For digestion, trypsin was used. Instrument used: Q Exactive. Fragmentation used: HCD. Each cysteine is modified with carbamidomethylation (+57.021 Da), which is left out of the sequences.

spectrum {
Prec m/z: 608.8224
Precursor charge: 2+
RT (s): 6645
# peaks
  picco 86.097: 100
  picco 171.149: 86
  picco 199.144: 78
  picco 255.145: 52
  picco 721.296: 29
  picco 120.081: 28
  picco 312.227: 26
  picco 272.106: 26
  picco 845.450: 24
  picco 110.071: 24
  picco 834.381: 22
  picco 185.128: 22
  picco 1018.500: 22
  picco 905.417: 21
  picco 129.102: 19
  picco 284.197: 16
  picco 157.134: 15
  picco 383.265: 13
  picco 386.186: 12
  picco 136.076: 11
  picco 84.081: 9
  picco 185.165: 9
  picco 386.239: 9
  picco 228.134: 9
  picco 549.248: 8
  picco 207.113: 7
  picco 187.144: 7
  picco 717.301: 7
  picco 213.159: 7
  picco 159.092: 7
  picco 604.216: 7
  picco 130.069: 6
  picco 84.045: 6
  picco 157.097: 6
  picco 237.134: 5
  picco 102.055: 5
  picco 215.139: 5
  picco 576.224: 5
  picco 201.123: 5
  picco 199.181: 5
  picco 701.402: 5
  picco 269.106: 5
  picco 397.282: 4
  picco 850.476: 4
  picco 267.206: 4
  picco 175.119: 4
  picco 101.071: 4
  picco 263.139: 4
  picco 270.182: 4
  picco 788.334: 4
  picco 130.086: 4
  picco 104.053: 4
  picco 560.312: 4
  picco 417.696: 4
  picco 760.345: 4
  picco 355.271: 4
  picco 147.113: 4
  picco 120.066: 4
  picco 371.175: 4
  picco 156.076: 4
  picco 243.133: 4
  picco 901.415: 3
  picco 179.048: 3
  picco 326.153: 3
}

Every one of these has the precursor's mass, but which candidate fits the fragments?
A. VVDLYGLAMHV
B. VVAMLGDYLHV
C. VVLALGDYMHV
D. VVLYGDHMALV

Candidate C, VVLALGDYMHV. Matched b and y ions: 4 for A, 4 for B, 11 for C and 4 for D.

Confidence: confident
Assignments: y2 = 255.145 | y3 = 386.186 | y4 = 549.248 | y6 = 721.296 | y7 = 834.381 | y7++ = 417.696 | y8 = 905.417 | y9 = 1018.500 | b2 = 199.144 | b3 = 312.227 | b4 = 383.265 | y2-H2O = 237.134 | a2 = 171.149 | a4 = 355.271 | internal LA-CO = 157.134 | internal LA = 185.128 | internal VL-CO = 185.165 | internal VL = 213.159 | internal MH = 269.106 | internal VLA = 284.197 | internal VLAL = 397.282 | Imm-L/I = 86.097 | Imm-M = 104.053 | Imm-H = 110.071 | Imm-Y = 136.076